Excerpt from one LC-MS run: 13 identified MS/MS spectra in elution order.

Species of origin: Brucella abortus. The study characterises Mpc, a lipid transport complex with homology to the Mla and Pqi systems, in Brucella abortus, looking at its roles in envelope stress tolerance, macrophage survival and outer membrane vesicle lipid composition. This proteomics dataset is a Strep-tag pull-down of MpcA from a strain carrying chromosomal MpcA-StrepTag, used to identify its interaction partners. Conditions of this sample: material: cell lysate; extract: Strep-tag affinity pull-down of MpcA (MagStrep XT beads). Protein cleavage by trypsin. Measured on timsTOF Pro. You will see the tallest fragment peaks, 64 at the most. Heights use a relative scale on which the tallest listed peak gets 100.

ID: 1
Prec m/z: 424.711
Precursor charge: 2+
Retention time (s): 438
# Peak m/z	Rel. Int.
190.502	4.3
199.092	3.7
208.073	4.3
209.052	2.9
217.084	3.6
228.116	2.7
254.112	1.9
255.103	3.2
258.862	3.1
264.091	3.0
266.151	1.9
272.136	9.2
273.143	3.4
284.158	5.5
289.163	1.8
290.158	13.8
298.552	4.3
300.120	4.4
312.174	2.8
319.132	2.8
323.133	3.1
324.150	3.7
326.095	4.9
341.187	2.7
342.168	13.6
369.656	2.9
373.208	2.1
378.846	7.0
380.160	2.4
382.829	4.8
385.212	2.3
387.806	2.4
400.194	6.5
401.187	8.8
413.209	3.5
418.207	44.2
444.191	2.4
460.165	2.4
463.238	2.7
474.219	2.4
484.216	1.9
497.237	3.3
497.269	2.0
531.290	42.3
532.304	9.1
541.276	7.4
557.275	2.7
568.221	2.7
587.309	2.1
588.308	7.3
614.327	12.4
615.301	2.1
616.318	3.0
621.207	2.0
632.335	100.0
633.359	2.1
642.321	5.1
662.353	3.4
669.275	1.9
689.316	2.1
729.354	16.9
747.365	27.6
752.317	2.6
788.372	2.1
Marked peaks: 289.163 -> y2 +NR, 418.207 -> y3 +E, 531.290 -> y4 +I, 266.151 -> y4++, 632.335 -> y5 +T, 747.365 -> y6 +D, 217.084 -> b2 +TD, 272.136 -> y2-NH3, 400.194 -> y3-H2O, 614.327 -> y5-H2O, 729.354 -> y6-H2O, 300.120 -> b3-H2O, 413.209 -> b4-H2O
Possible identities:
* TDTIENR [0.99]
Intensity explained: 58% | From protein: Endoribonuclease L-PSP/chorismate mutase-like domain-containing protein (BruAb1_1171, Q57CX4) | Residues: 2-8 | Measured neutral mass: 847.407 Da

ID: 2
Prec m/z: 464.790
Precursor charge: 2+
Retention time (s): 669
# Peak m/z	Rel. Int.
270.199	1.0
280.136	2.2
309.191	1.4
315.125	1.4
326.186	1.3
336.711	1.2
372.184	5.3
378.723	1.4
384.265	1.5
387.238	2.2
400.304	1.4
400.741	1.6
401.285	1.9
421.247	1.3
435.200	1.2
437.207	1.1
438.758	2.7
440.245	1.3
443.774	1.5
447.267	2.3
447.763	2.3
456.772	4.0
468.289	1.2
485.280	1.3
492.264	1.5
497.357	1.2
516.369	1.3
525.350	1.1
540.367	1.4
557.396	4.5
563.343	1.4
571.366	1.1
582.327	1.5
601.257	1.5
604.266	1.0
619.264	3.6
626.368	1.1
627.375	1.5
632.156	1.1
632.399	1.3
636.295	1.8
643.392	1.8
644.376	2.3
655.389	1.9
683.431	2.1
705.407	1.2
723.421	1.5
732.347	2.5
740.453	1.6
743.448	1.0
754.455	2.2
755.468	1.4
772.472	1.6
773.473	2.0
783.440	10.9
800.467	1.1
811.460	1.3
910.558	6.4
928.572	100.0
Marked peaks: 557.396 -> y4, 336.711 -> y5++ +D, 743.448 -> y6 +A, 800.467 -> y7 +G, 400.741 -> y7++, 372.184 -> b4, 485.280 -> b5 +I, 754.455 -> b7 +LR, 540.367 -> y4-NH3, 655.389 -> y5-NH3, 783.440 -> y7-NH3, 928.572 -> prec
Possible identities:
* KGADILRR [0.99]
Intensity explained: 62% | From protein: ATP synthase gamma chain (atpG, Q57B87) | Residues: 123-130 | Measured neutral mass: 927.565 Da

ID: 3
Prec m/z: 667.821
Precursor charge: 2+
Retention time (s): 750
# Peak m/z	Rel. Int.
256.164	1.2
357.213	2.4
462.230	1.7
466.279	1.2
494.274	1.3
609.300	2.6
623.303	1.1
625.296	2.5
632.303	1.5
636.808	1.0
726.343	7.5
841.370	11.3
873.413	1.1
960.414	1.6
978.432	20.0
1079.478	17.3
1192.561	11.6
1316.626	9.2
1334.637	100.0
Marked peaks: 462.230 -> y4, 625.296 -> y5 +Y, 726.343 -> y6 +T, 841.370 -> y7 +D, 978.432 -> y8 +H, 1079.478 -> y9 +T, 1192.561 -> y10 +L, 632.303 -> y11++ +A, 256.164 -> b3 +AAL, 357.213 -> b4 +T, 494.274 -> b5 +H, 609.300 -> b6 +D, 873.413 -> b8 +TY, 960.414 -> y8-H2O, 623.303 -> y11-H2O++, 466.279 -> a5, 1334.637 -> prec
Possible identities:
* AALTHDTYSAER [0.99]
Intensity explained: 95% | From protein: D-erythrulose-4-phosphate isomerase (eryI, Q9ZB26) | Residues: 83-94 | Measured neutral mass: 1333.627 Da

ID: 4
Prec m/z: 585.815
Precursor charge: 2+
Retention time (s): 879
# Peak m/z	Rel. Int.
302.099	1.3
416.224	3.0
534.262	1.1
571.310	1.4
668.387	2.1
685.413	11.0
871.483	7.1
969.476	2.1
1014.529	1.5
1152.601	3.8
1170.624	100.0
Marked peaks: 416.224 -> y4, 685.413 -> y6 +IR, 871.483 -> y8 +AD, 668.387 -> y6-NH3, 969.476 -> y9-NH3, 1170.624 -> prec
Possible identities:
* LADADIRPSGR [0.90]
Intensity explained: 93% | From protein: Hypothetical nodulation protein N (BruAb2_0265, Q579I4) | Residues: 114-124 | Measured neutral mass: 1169.615 Da

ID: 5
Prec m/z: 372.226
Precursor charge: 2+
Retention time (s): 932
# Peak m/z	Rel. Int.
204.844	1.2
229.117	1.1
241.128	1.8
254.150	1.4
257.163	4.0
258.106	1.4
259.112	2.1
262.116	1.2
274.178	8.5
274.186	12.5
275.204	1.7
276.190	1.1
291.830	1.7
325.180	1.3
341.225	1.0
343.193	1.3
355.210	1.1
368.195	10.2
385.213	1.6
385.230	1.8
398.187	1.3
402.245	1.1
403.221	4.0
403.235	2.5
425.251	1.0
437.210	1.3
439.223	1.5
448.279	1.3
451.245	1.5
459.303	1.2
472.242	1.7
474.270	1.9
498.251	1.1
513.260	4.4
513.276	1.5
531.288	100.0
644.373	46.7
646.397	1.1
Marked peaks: 274.186 -> y2 +VR, 403.235 -> y3 +E, 474.270 -> y4 +A, 531.288 -> y5 +G, 644.373 -> y6 +L, 341.225 -> b4, 257.163 -> y2-NH3, 385.213 -> y3-H2O, 513.276 -> y5-H2O, 229.117 -> int(EV)
Possible identities:
* VLGAEVR [0.99]
Intensity explained: 74% | From protein: Adenosylhomocysteinase (ahcY, Q57AG3) | Residues: 69-75 | Measured neutral mass: 742.437 Da

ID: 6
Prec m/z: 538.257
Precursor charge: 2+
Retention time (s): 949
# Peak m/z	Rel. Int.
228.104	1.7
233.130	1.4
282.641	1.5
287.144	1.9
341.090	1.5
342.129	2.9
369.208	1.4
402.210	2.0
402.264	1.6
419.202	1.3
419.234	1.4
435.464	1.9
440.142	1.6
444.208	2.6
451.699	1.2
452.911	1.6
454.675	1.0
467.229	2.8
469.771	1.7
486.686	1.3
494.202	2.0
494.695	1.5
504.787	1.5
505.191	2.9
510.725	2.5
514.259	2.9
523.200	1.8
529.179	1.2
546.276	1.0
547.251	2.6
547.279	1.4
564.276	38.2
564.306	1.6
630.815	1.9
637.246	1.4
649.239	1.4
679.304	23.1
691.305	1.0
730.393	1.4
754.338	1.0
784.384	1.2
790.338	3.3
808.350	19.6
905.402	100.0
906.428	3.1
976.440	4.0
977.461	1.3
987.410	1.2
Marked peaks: 467.229 -> y3 +YER, 564.276 -> y4 +P, 282.641 -> y4++, 679.304 -> y5 +D, 808.350 -> y6 +E, 905.402 -> y7 +P, 976.440 -> y8 +A, 546.276 -> y4-H2O, 547.251 -> y4-NH3, 790.338 -> y6-H2O, 754.338 -> b7-H2O, 342.129 -> int(PED), 505.191 -> int(EDPY)
Possible identities:
* VAPEDPYER [0.99]
Intensity explained: 78% | From protein: PmbA (pmbA, Q579N4) | Residues: 93-101 | Measured neutral mass: 1074.499 Da

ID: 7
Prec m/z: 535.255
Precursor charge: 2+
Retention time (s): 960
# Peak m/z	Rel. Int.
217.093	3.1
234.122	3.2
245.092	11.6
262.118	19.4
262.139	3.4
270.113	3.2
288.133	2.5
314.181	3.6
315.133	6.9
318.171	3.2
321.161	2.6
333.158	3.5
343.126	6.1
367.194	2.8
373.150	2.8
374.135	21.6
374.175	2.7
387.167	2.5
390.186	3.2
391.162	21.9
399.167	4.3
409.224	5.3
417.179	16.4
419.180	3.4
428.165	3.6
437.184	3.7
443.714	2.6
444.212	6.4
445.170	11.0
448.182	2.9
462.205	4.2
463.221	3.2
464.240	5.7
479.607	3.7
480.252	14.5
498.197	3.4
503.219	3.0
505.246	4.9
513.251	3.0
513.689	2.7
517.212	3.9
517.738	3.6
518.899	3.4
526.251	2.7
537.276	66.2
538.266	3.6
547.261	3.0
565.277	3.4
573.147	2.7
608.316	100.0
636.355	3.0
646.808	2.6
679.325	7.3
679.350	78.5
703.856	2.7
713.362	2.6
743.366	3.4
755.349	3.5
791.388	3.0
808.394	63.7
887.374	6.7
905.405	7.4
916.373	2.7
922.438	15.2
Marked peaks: 409.224 -> y3 +AYR, 480.252 -> y4 +A, 537.276 -> y5 +G, 608.316 -> y6 +A, 679.350 -> y7 +A, 808.394 -> y8 +E, 922.438 -> y9 +N, 262.118 -> b2 +FN, 391.162 -> b3 +E, 462.205 -> b4 +A, 321.161 -> y2-NH3, 905.405 -> y9-NH3, 245.092 -> b2-NH3, 373.150 -> b3-H2O, 374.135 -> b3-NH3, 445.170 -> b4-NH3, 234.122 -> a2, 526.251 -> prec-H2O++
Possible identities:
* FNEAAGAAYR [0.99]
Intensity explained: 71% | From protein: Valine--tRNA ligase (valS, Q57DG5) | Residues: 659-668 | Measured neutral mass: 1068.495 Da

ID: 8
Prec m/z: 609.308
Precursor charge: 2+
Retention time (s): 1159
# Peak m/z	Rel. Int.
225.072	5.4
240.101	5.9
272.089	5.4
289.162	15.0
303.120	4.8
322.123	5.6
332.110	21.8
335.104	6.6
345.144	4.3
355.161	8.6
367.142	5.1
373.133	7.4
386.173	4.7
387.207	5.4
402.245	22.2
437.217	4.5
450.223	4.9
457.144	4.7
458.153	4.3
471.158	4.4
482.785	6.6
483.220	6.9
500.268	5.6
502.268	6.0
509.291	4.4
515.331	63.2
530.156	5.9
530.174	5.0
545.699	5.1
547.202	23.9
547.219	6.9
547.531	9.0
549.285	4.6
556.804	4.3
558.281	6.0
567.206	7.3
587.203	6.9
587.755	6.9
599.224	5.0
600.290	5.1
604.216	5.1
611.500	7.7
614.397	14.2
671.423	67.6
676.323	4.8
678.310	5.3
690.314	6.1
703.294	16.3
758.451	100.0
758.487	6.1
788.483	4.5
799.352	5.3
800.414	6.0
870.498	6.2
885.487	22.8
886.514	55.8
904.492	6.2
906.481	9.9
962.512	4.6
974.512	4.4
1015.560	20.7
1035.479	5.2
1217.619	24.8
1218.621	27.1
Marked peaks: 289.162 -> y2 +NR, 402.245 -> y3 +L, 515.331 -> y4 +I, 614.397 -> y5 +V, 671.423 -> y6 +G, 758.451 -> y7 +S, 886.514 -> y8 +Q, 1015.560 -> y9 +E, 332.110 -> b3 +SDE, 547.202 -> b5 +QS, 604.216 -> b6 +G, 703.294 -> b7 +V, 530.174 -> b5-NH3, 587.203 -> b6-NH3, 799.352 -> b8-NH3, 1217.619 -> prec, 345.144 -> int(EQS), 1218.621 -> prec M+1
Possible identities:
* SDEQSGVILNR [0.99]
Intensity explained: 64% | From protein: Heme transporter BhuA (BruAb2_0235, Q579L1) | Residues: 38-48 | Measured neutral mass: 1216.601 Da

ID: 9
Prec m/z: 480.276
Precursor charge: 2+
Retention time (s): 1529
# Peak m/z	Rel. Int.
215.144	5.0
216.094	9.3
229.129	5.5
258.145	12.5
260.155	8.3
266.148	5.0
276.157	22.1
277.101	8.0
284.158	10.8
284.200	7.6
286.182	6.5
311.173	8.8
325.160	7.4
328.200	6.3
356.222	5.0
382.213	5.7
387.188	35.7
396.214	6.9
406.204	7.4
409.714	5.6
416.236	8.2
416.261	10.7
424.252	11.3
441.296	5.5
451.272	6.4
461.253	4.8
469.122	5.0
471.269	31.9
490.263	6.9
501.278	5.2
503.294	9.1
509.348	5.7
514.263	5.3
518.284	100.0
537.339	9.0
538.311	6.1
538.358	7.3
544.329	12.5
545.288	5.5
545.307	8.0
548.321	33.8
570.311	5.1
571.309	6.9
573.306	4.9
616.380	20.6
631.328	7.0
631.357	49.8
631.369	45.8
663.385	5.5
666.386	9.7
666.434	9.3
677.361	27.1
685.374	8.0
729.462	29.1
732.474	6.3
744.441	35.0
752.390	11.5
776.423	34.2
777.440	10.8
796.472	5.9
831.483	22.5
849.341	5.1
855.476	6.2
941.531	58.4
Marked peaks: 276.157 -> y2 +EK, 518.284 -> y4 +LE, 631.369 -> y5 +L, 744.441 -> y6 +L, 831.483 -> y7 +S, 216.094 -> b2 +QS, 258.145 -> y2-H2O, 387.188 -> y3-H2O, 311.173 -> b3-H2O, 424.252 -> b4-H2O, 537.339 -> b5-H2O, 666.386 -> b6-H2O, 471.269 -> prec-H2O++
Possible identities:
* QSLLLEEK [0.99]
Intensity explained: 39% | From protein: M23ase beta-sheet core domain-containing protein (BruAb1_1817, Q57B52) | Residues: 215-222 | Measured neutral mass: 958.537 Da

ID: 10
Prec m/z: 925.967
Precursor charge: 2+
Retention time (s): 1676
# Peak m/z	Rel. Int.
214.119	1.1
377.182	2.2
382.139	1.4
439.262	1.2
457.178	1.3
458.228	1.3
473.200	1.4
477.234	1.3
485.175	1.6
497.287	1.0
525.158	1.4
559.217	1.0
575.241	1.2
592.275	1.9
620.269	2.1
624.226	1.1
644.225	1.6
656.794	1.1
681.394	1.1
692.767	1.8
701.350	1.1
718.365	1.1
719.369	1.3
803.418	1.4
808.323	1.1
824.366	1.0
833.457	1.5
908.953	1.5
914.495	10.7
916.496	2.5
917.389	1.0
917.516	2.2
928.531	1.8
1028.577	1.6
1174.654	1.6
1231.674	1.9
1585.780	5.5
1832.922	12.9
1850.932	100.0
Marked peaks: 718.365 -> y6, 914.495 -> y8 +PV, 1174.654 -> y10 +FL, 1231.674 -> y11 +G, 377.182 -> b3 +FTQ, 620.269 -> b5 +NE, 824.366 -> b7 +GF, 458.228 -> y4-H2O, 701.350 -> y6-NH3, 1585.780 -> y14-NH3, 592.275 -> a5, 1850.932 -> prec
Possible identities:
* FTQNEGFLPVNKEEAK [0.90]
Intensity explained: 73% | From protein: Putative binding protein BruAb2_0484 (BruAb2_0484, Q578M8) | Residues: 329-344 | Measured neutral mass: 1849.919 Da

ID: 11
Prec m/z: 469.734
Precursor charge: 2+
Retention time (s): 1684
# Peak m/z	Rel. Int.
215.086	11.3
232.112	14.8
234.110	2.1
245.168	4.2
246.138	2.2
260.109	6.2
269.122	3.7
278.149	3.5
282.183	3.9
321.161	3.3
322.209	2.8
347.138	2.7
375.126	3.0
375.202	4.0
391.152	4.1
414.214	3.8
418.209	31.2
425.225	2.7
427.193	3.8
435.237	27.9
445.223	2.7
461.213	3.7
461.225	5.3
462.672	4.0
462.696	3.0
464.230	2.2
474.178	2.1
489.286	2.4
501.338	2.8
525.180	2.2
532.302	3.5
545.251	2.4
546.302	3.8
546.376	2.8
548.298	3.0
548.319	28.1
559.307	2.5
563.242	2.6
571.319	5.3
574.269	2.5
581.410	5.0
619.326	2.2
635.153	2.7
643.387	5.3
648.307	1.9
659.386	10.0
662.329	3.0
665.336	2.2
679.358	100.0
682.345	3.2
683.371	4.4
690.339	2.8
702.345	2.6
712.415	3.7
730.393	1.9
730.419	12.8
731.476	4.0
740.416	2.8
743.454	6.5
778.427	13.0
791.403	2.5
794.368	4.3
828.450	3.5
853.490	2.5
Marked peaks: 435.237 -> y3 +PYR, 548.319 -> y4 +L, 679.358 -> y5 +M, 778.427 -> y6 +V, 260.109 -> b2 +C[Carbamidomethyl]V, 391.152 -> b3 +M, 321.161 -> y2-NH3, 418.209 -> y3-NH3, 662.329 -> y5-NH3, 232.112 -> a2, 461.225 -> prec-NH3++
Possible identities:
* C[Carbamidomethyl]VMLPYR [0.98]
Intensity explained: 55% | From protein: Glutamine-dependent NAD(+) synthetase (nadE, Q57DB4) | Residues: 314-320 | Measured neutral mass: 937.453 Da

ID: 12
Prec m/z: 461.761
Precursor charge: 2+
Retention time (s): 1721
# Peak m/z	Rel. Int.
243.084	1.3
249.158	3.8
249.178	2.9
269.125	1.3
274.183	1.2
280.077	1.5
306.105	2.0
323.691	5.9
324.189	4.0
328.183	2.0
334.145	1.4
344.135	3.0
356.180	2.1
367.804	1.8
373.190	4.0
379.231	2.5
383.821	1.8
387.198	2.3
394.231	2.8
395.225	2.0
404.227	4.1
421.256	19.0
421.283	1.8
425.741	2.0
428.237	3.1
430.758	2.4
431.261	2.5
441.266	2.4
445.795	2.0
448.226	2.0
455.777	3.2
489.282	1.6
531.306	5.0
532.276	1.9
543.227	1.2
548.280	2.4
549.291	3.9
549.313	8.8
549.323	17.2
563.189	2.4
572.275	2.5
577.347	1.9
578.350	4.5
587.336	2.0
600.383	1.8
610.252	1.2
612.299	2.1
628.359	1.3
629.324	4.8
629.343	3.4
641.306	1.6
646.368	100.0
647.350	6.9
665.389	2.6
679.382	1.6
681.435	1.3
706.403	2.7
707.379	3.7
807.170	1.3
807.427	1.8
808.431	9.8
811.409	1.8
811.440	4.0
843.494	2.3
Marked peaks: 274.183 -> y2 +VR, 421.256 -> y3 +F, 549.313 -> y4 +Q, 646.368 -> y5 +P, 323.691 -> y5++, 404.227 -> y3-NH3, 531.306 -> y4-H2O, 629.343 -> y5-NH3, 249.158 -> a2, 373.190 -> int(PQF)
Possible identities:
* IYPQFVR [0.98]
Intensity explained: 51% | From protein: Oligopeptide transport system permease protein OppC (BruAb2_0687, Q577U0) | Residues: 62-68 | Measured neutral mass: 921.507 Da

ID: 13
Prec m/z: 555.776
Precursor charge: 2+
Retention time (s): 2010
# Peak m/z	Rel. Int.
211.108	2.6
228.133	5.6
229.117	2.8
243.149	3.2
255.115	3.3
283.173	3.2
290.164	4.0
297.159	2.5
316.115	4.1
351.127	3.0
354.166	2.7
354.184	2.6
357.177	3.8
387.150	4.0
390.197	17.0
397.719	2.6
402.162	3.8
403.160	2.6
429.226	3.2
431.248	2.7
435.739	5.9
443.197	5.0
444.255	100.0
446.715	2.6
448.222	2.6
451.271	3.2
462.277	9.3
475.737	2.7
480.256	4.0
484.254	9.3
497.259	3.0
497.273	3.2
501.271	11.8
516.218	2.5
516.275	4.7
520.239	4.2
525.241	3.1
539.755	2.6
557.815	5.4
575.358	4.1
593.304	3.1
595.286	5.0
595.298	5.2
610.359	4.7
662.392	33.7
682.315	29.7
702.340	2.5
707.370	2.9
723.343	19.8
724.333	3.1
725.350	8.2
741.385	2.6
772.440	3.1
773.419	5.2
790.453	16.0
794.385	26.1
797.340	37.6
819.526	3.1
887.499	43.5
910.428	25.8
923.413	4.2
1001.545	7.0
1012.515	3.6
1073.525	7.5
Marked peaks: 448.222 -> y4, 595.286 -> y5 +F, 682.315 -> y6 +S, 797.340 -> y7 +D, 910.428 -> y8 +I, 516.275 -> b5, 446.715 -> y8-H2O++
Possible identities:
* SLIDSFDTGR [0.99]
Intensity explained: 19% | From protein: TldD protein, hypothetical (BruAb1_0487, Q57EQ2) | Residues: 3-12 | Measured neutral mass: 1109.537 Da